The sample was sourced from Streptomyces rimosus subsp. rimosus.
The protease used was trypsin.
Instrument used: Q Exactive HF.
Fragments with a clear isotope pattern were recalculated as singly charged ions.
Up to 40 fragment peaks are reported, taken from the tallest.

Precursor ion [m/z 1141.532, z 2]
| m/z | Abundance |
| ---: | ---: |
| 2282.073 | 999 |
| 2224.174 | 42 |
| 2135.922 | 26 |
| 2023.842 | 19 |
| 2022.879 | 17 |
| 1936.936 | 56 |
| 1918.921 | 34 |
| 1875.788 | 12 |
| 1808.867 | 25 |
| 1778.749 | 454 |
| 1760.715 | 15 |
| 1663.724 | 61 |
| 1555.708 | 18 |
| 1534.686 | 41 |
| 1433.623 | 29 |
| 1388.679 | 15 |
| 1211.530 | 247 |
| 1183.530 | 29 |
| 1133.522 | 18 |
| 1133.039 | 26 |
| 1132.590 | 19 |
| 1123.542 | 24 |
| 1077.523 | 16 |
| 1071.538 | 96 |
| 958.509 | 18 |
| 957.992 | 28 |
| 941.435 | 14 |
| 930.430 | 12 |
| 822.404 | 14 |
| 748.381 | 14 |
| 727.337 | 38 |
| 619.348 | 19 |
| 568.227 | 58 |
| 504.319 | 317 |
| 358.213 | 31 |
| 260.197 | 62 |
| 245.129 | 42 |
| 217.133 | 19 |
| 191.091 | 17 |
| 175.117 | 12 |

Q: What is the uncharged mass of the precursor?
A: The neutral mass is 2281.049 Da, from (m/z − 1.00728) × 2.

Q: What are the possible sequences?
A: [Acetyl]-STDQPRPGSGGEPPEEDPFLK, 99%

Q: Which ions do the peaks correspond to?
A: 217.133 (PF-CO internal); 245.129 (PF internal); 260.197 (y2+); 358.213 (PFL internal); 504.319 (y4+); 568.227 (PPEED internal); 619.348 (y5+); 727.337 (b6+); 748.381 (y6+); 1071.538 (y9+); 1133.039 (precursor-NH3++); 1183.530 (y10-NH3+); 1211.530 (b12+); 1534.686 (b15+); 1555.708 (y15+); 1663.724 (b16+); 1760.715 (b17-H2O+); 1778.749 (b17+); 1808.867 (y17+); 1875.788 (b18+); 1918.921 (y18-H2O+); 1936.936 (y18+); 2022.879 (b19+); 2135.922 (b20+); 2282.073 (precursor+)

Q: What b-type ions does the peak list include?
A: b6, b12, b15, b16, b17, b18, b19 and b20.